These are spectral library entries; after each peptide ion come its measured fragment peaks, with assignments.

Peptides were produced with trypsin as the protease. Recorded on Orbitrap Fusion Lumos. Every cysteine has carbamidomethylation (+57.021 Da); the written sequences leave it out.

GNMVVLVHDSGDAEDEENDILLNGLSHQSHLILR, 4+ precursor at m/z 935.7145
	155.045   14.3 (b2-NH3)
	172.072   57.7 (b2)
	175.119   25.2 (y1)
	178.272   17.2
	178.277   24.2
	210.087   15.1
	245.077   15.3 (internal ED)
	258.091   18.5
	286.086   13.5 (b3-NH3)
	288.203   15.5 (y2)
	303.112   68.1 (b3)
	343.161   15.2 (internal NDI)
	357.159   25.2
	385.154   16.1 (b4-NH3)
	401.287   14.7 (y3)
	402.181   32.9 (b4)
	484.223   13.2 (b5-NH3)
	501.249   12.7 (b5)
	502.294   13.5 (y8++)
	512.174   15.7
	514.372   15.4 (y4)
	545.810   15.6 (y9++)
	630.863   30.6 (y11++)
	651.431   12.2 (y5)
	687.884   49.3 (y12++)
	738.462   37.1 (y6)
	744.426   66.6 (y13++)
	800.968   100.0 (y14++)
	823.395   18.1
	827.281   14.4
	857.510   46.8 (y15++)
	866.521   36.0 (y7)
	915.023   28.0 (y16++)
	915.525   35.9 (y16++ 13C)
	964.033   17.1
	972.045   55.1 (y17++)
	1003.579   35.6 (y8)
	1004.147   11.7
	1009.818   22.1 (y27+++)
	1023.475   15.6
	1027.561   13.7 (y18-H2O++)
	1036.566   34.5 (y18++)
	1039.432   16.7
	1090.611   72.9 (y9)
	1092.582   14.3 (y19-NH3++)
	1101.086   24.5 (y19++)
	1113.559   13.3 (y30+++)
	1113.892   43.9 (y30+++ 13C)
	1138.501   25.0
	1146.916   25.6
	1150.091   15.8 (y20-NH3++)
	1158.599   32.7 (y20++)
	1223.623   16.9
	1224.567   20.7 (b12)
	1260.716   41.5 (y11)
	1295.605   22.4 (b13)
	1374.759   61.1 (y12)
	1388.682   18.1
	1424.647   19.3 (b14)
	1445.694   11.8 (y26++)
	1446.196   26.7 (y26++ 13C)
	1487.843   32.6 (y13)
	1514.724   13.3
	1600.926   17.2 (y14)
Conf.: high, 99%